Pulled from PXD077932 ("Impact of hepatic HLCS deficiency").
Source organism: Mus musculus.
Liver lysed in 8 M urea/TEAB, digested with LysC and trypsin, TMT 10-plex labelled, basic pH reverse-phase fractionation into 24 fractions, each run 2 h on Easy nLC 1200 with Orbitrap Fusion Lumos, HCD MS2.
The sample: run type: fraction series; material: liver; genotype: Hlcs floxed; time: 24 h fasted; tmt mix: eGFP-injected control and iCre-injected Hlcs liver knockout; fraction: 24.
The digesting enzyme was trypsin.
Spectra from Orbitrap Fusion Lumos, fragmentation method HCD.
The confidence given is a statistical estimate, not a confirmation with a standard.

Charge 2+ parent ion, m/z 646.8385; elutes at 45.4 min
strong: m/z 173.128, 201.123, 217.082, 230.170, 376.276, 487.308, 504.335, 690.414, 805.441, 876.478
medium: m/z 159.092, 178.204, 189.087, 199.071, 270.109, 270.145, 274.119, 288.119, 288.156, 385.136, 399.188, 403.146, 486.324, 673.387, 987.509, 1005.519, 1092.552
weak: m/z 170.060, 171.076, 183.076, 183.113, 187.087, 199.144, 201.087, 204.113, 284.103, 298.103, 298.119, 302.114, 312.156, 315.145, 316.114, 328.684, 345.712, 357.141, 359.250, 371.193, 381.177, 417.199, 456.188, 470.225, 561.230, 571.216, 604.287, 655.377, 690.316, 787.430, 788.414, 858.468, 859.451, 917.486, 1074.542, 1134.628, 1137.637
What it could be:
  SLSEADWQK(tmt) [0.99]
Molecular formula: C54[13C]4H90N13[15N]O19
Precursor error: +1.0 ppm
Backbone bonds with an ion: 7 of 8
Protein: Methionine-R-sulfoxide reductase B2, mitochondrial (Msrb2, Q78J03)
Location: 41-49
Species: Mus musculus
Precursor neutral mass: 1291.662 Da
Labelled peaks: {"159.09": "W immonium", "173.13": "a2", "183.08": "int. EA-H2O", "183.11": "b2-H2O", "189.09": "int. SE-CO", "199.07": "int. SE-H2O", "201.09": "int. EA", "201.12": "b2", "217.08": "int. SE", "230.17": "intact tag", "270.11": "int. SEA-H2O", "270.15": "b3-H2O", "274.12": "int. DW-CO", "288.12": "int. SEA", "288.16": "b3", "298.10": "int. EAD-H2O", "302.11": "int. DW", "315.15": "int. WQ", "316.11": "int. EAD", "359.25": "y1-NH3", "376.28": "y1", "399.19": "b4-H2O", "403.15": "int. SEAD", "417.20": "b4", "470.23": "b5-H2O", "486.32": "y2-H2O", "487.31": "y2-NH3", "504.34": "y2", "673.39": "y3-NH3", "690.41": "y3", "787.43": "y4-H2O", "788.41": "y4-NH3", "805.44": "y4", "858.47": "y5-H2O", "859.45": "y5-NH3", "876.48": "y5", "987.51": "y6-H2O", "1005.52": "y6", "1074.54": "y7-H2O", "1092.55": "y7"}